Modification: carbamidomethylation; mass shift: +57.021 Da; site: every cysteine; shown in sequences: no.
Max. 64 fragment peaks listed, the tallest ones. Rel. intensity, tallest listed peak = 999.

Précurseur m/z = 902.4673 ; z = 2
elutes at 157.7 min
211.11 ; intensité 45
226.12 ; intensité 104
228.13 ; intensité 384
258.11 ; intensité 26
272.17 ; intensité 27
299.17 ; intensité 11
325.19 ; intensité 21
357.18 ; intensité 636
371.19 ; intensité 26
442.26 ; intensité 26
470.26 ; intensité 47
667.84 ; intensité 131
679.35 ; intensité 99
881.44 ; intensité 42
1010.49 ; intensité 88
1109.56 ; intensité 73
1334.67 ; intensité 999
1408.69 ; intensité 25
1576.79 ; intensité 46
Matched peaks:
y2 272.17
y5 679.35
y7 881.44
y8 1010.49
y9 1109.56
y11 1334.67
y11++ 667.84
y13 1576.79
b2 228.13
b3 357.18
b4 470.26
b2-NH3 211.11
a4 442.26
int PQ 226.12
int QE 258.11
int PQV 325.19
int QEI 371.19
Top hit: VQEIPQVETTPFYPR, probability 99%
Chemical formula: C83H126N20O25 | Theoretical neutral mass: 1802.9203 Da | Mass error: -0.1 ppm | Taxon: Pseudomonas putida | Residues whose order the peaks leave open: V1-Q2, P5-Q6, P11-Y13, P14-R15

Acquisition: The biological material was derived from Pseudomonas putida KT2440. Experimental condition: strain: PaW85 (KT2440 isogenic); material: whole cells; genotype: truA deletion; medium: M9 glucose + casamino acids; time: mid-log phase. Peptides were produced with trypsin as the protease. What were the spectra measured on? LTQ Orbitrap XL.